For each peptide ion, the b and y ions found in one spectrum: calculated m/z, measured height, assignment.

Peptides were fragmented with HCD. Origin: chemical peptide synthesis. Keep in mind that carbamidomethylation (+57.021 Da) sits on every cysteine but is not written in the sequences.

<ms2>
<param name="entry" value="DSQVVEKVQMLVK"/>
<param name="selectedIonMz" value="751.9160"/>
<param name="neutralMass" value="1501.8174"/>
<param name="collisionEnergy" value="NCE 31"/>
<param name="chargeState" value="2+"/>
<moz>147.113 246.181 331.125 359.265 430.193 490.306 529.262 572.787 586.857 618.364 694.403 717.433 845.528 885.468 974.570 1013.526 1073.639 1144.567 1172.707</moz>
<abundance>66.02 27.00 60.99 12.00 49.00 17.00 30.00 12.00 20.00 21.00 42.99 28.00 23.00 20.00 75.98 14.00 100.00 20.00 26.00</abundance>
<annotation>"y1+" "y2+" "b3+" "y3+" "b4+" "y4+" "b5+" "b10++" "y10++" "y5+" "y12++" "y6+" "y7+" "b8+" "y8+" "b9+" "y9+" "b10+" "y10+"</annotation>
</ms2>

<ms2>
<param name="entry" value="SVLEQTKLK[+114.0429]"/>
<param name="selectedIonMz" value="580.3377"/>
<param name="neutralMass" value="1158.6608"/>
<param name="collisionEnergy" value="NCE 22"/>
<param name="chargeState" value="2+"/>
<moz>187.108 261.156 300.192 366.224 374.240 429.234 430.745 487.287 502.335 536.822 557.293 603.382 658.341 731.441 786.436 860.484 899.520 973.568</moz>
<abundance>40.99 27.00 30.00 4.00 18.99 20.00 5.00 100.00 15.00 4.00 8.00 38.99 8.00 50.98 7.00 58.01 20.00 43.99</abundance>
<annotation>"b2+" "y1+" "b3+" "y5++" "y2+" "b4+" "y6++" "y7++" "y3+" "y8++" "b5+" "y4+" "b6+" "y5+" "b7+" "y6+" "b8+" "y7+"</annotation>
</ms2>

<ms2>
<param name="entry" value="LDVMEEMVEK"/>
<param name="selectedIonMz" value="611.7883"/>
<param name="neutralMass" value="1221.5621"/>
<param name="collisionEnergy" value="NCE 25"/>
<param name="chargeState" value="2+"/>
<moz>147.113 229.118 276.155 328.187 375.224 448.199 459.227 497.733 506.264 588.270 635.307 717.312 764.349 848.353 895.390 947.421 994.458 1109.485</moz>
<abundance>7.00 64.01 8.00 36.01 6.00 4.00 4.00 16.00 8.00 3.00 18.99 2.00 71.00 3.00 100.00 1.00 68.99 38.99</abundance>
<annotation>"y1+" "b2+" "y2+" "b3+" "y3+" "y7++" "b4+" "y8++" "y4+" "b5+" "y5+" "b6+" "y6+" "b7+" "y7+" "b8+" "y8+" "y9+"</annotation>
</ms2>

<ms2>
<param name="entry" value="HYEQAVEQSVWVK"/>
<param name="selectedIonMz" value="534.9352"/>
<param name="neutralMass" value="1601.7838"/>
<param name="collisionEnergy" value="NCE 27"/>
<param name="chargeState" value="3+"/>
<moz>147.113 246.181 279.619 301.130 315.138 373.713 429.193 430.172 432.261 438.235 487.769 531.329 536.738 558.231 618.361 629.268 679.312 728.336 746.420 875.462 974.531</moz>
<abundance>11.00 8.00 11.00 9.00 14.00 2.00 2.00 3.00 20.00 1.00 1.00 8.00 3.00 31.01 29.00 100.00 1.00 29.00 27.00 46.00 5.00</abundance>
<annotation>"y1+" "y2+" "b4++" "b2+" "b5++" "y6++" "b7++" "b3+" "y3+" "y7++" "y8++" "y4+" "b9++" "b4+" "y5+" "b5+" "b11++" "b6+" "y6+" "y7+" "y8+"</annotation>
</ms2>

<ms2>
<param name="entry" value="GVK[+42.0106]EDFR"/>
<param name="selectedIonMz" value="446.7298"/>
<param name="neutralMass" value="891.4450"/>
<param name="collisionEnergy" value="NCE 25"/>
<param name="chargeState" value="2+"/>
<moz>157.097 175.119 322.187 327.203 359.674 368.685 418.219 437.214 456.245 566.257 571.272 718.341 736.362</moz>
<abundance>25.00 4.00 56.98 25.00 3.00 100.00 11.00 18.01 2.00 60.01 3.00 2.00 100.00</abundance>
<annotation>"b2+" "y1+" "y2+" "b3+" "b6++" "y5++" "y6++" "y3+" "b4+" "y4+" "b5+" "b6+" "y5+"</annotation>
</ms2>

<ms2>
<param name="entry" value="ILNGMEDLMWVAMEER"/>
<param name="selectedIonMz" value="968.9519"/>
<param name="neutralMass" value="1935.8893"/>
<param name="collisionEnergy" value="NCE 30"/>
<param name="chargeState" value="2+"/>
<moz>175.119 227.175 304.162 341.218 398.240 433.204 564.245 635.282 734.350 773.350 886.434 920.429 1051.470 1164.554 1279.581 1408.624 1539.664 1596.686 1710.728</moz>
<abundance>16.00 31.01 21.00 8.00 10.00 17.00 21.00 79.98 56.01 12.00 3.00 100.00 74.02 32.01 45.00 52.98 9.00 20.00 9.00</abundance>
<annotation>"y1+" "b2+" "y2+" "b3+" "b4+" "y3+" "y4+" "y5+" "y6+" "b7+" "b8+" "y7+" "y8+" "y9+" "y10+" "y11+" "y12+" "y13+" "y14+"</annotation>
</ms2>

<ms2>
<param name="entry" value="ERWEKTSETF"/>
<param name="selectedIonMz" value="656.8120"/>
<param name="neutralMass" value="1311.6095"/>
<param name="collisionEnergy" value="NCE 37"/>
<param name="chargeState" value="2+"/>
<moz>166.086 267.134 286.151 365.188 415.711 459.227 472.230 523.749 574.273 584.256 592.291 601.273 712.351 729.368 830.416 841.394 917.448 1046.490 1147.538</moz>
<abundance>68.02 74.02 35.01 3.00 11.00 9.00 18.99 9.00 16.00 6.00 3.00 100.00 7.00 58.98 18.99 3.00 17.00 42.99 3.00</abundance>
<annotation>"y1+" "y2+" "b2+" "b5++" "b6++" "b7++" "b3+" "b8++" "b9++" "y5+" "y9++" "b4+" "y6+" "b5+" "b6+" "y7+" "b7+" "b8+" "b9+"</annotation>
</ms2>

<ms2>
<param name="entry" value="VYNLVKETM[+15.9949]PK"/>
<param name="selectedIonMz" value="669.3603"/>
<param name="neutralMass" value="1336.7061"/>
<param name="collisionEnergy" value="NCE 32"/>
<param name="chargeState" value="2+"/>
<moz>147.113 244.166 263.139 391.201 481.273 492.249 538.294 619.826 621.291 749.386 848.455 961.539 1075.582 1238.645</moz>
<abundance>7.00 26.00 100.00 10.00 7.00 20.00 21.00 6.00 36.01 3.00 5.00 2.00 45.00 3.00</abundance>
<annotation>"y1+" "y2+" "b2+" "y3+" "y8++" "y4+" "y9++" "y10++" "y5+" "y6+" "y7+" "y8+" "y9+" "y10+"</annotation>
</ms2>

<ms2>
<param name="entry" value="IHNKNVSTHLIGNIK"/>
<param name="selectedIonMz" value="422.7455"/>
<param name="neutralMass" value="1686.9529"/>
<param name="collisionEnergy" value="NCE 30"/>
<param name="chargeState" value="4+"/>
<moz>147.113 247.148 251.150 260.197 272.676 304.169 329.218 344.518 353.703 365.193 374.240 382.212 397.219 397.748 399.231 431.261 447.743 448.272 476.928 479.944 491.788 493.288 514.623 516.273 525.630 541.322 544.345 572.815 598.343 607.331 629.357 657.429 657.867 662.391 714.889 719.412 794.488 894.479 895.536 982.568 1081.636</moz>
<abundance>38.99 1.00 60.01 14.00 3.00 6.00 3.00 5.00 3.00 12.00 7.00 4.00 5.00 45.00 3.00 81.98 3.00 15.00 4.00 9.00 48.00 12.00 1.00 54.98 62.01 21.00 100.00 20.00 11.00 4.00 3.00 54.98 6.00 5.00 9.00 5.00 13.00 8.00 5.00 7.00 1.00</abundance>
<annotation>"y1+" "b4++" "b2+" "y2+" "y5++" "b5++" "y6++" "b9+++" "b6++" "b3+" "y3+" "b10+++" "b7++" "y7++" "y11+++" "y4+" "b8++" "y8++" "b13+++" "y13+++" "y9++" "b4+" "b14+++" "b9++" "y14+++" "y10++" "y5+" "b10++" "y11++" "b5+" "b11++" "y6+" "b12++" "y12++" "b13++" "y13++" "y7+" "b8+" "y8+" "y9+" "y10+"</annotation>
</ms2>

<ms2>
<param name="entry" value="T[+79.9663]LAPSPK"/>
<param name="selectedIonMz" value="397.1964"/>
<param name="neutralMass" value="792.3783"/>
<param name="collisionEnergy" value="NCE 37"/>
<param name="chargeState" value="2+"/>
<moz>147.113 214.629 244.166 331.198 428.250 499.287 612.372</moz>
<abundance>15.00 9.00 100.00 23.00 50.00 46.00 17.00</abundance>
<annotation>"y1+" "y4++" "y2+" "y3+" "y4+" "y5+" "y6+"</annotation>
</ms2>

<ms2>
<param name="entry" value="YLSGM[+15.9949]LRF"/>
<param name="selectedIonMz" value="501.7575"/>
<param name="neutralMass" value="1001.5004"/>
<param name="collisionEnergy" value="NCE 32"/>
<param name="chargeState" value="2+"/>
<moz>166.086 277.155 322.187 364.187 420.226 435.271 582.307 639.328 726.360 839.444</moz>
<abundance>3.00 14.00 1.00 1.00 1.00 4.00 2.00 11.00 100.00 14.00</abundance>
<annotation>"y1+" "b2+" "y2+" "b3+" "y7++" "y3+" "y4+" "y5+" "y6+" "y7+"</annotation>
</ms2>

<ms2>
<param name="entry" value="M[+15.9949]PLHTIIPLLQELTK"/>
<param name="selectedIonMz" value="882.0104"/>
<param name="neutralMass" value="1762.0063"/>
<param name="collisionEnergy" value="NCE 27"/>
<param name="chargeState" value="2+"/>
<moz>147.113 245.095 248.160 358.180 361.245 460.257 490.287 495.238 516.799 573.341 596.286 618.346 637.370 701.892 703.424 709.370 731.430 758.434 759.966 808.493 808.958 822.454 941.567 1032.591 1054.651 1145.675 1167.735 1268.782 1273.734 1402.776 1405.841 1515.860 1518.925</moz>
<abundance>8.00 26.00 30.00 46.00 18.01 3.00 13.00 45.00 6.00 8.00 20.00 12.00 10.00 28.00 50.98 29.00 9.00 17.00 18.01 9.00 21.00 62.01 100.00 10.00 50.98 15.00 39.99 72.02 4.00 8.00 46.00 9.00 5.00</abundance>
<annotation>"y1+" "b2+" "y2+" "b3+" "y3+" "b8++" "y4+" "b4+" "b9++" "b10++" "b5+" "y5+" "b11++" "b12++" "y12++" "b6+" "y6+" "b13++" "y13++" "y14++" "b14++" "b7+" "y8+" "b9+" "y9+" "b10+" "y10+" "y11+" "b11+" "b12+" "y12+" "b13+" "y13+"</annotation>
</ms2>

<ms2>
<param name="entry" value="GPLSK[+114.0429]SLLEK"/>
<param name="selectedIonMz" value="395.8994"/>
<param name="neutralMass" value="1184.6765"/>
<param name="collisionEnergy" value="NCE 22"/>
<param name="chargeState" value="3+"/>
<moz>147.113 155.081 195.123 251.665 268.166 276.155 295.181 299.171 342.687 355.198 389.239 399.229 416.250 455.771 459.766 502.324 516.308 520.293 564.835 589.356 597.336 684.367 797.452 831.493 910.536 918.525</moz>
<abundance>23.33 56.65 3.33 4.45 22.22 24.44 4.45 14.45 4.45 12.22 92.24 6.67 18.90 1.11 84.43 32.23 100.00 1.11 26.67 75.58 4.45 7.78 5.55 5.55 1.11 6.67</abundance>
<annotation>"y1+" "b2+" "y3++" "y4++" "b3+" "y2+" "y5++" "b5++" "b6++" "b4+" "y3+" "b7++" "y6++" "b8++" "y7++" "y4+" "y8++" "b9++" "y9++" "y5+" "b5+" "b6+" "b7+" "y6+" "b8+" "y7+"</annotation>
</ms2>